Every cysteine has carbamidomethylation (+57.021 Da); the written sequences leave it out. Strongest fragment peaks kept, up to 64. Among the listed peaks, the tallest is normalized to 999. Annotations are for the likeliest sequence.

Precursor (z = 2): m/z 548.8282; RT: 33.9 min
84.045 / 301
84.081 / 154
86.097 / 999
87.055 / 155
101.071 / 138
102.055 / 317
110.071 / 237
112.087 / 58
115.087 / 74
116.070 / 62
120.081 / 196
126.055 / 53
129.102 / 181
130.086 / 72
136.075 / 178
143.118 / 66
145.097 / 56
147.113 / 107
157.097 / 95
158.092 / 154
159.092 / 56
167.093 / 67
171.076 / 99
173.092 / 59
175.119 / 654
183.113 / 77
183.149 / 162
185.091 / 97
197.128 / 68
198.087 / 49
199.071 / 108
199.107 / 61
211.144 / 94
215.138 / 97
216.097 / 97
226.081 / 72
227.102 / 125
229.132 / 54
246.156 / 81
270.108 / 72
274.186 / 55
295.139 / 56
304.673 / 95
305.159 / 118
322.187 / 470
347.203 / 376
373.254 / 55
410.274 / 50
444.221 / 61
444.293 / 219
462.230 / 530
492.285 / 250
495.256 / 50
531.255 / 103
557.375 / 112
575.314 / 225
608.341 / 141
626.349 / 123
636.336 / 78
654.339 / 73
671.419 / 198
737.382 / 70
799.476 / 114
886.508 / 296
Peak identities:
84.05: imm Q-NH3
86.10: imm L/I
87.06: imm N
101.07: imm Q
112.09: imm R-NH3
158.09: y1-NH3
175.12: y1
183.15: a2
211.14: b2
274.19: y2
373.25: y3
444.29: y4
492.29: y9 2+
557.38: y5
636.34: b6-NH3
671.42: y6
799.48: y7
886.51: y8
Best candidate: LPSQNIAVVR, almost certain, 99%
PTMs: none
Elemental formula: C48H85N15O14
Matched intensity: 42%
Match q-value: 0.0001
Protein's organism: Escherichia coli
Precursor neutral mass: 1095.642 Da

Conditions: Taxon: Escherichia coli. Digestion protease: trypsin. Precursors were fragmented using HCD; instrument: Q Exactive.